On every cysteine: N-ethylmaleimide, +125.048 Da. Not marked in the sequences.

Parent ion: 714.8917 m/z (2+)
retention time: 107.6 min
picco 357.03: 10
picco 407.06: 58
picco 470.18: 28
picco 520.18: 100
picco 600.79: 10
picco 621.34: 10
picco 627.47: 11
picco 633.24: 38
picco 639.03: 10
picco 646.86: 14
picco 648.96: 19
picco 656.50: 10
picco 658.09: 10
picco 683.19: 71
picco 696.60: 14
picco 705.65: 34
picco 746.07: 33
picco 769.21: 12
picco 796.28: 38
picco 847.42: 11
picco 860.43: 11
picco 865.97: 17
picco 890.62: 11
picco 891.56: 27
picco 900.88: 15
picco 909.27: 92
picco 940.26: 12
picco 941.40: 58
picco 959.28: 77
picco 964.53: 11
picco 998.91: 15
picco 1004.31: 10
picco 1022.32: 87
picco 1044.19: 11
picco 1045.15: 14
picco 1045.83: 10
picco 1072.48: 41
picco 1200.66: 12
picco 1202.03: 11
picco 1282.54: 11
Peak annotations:
mz,ion
407.06,y3 +PYK
520.18,y4 +L
683.19,y5 +Y
796.28,y6 +L
959.28,y7 +Y
1072.48,y8 +L
357.03,b4
470.18,b5 +L
633.24,b6 +Y
909.27,b8 +LY
1022.32,b9 +L
1282.54,b11 +PY
1004.31,b9-H2O
705.65,prec-H2O++
Call: AGDILYLYLPYK
Confidence: very strong
Also possible: none
Calculated mass: 1427.7701 Da
Mass error: -0.8 ppm
Cleavages seen: 7 of 11
Order taken from the database: A1-I4, P10-Y11

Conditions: The peptides result from digestion with trypsin. The measurements used Orbitrap Fusion Lumos as the mass spectrometer and CID for fragmentation. Low-resolution MS/MS; allow 0.5 m/z on fragment masses.